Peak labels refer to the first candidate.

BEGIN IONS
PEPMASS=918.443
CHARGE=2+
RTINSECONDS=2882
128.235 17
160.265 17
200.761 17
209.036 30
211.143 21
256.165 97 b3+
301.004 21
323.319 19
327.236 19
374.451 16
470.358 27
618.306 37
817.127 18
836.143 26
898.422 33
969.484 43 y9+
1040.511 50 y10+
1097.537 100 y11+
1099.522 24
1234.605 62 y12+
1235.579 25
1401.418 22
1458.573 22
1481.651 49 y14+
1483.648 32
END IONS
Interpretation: AALVSC[Carbamidomethyl]HGAATTFGYGPR
Match confidence: 90%
Close rivals: nothing close
Matched intensity: 48% | Source protein: Glucose-6-phosphate isomerase (NITMOv2_0275, A0A0K2G769) | Location: 446-463 | Order not fixed by the main ion series: A1-L3, S5-C6, A10-R18

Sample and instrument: This sample is of Nitrospira moscoviensis origin. Digestion of the proteins employed trypsin. Run on Q Exactive.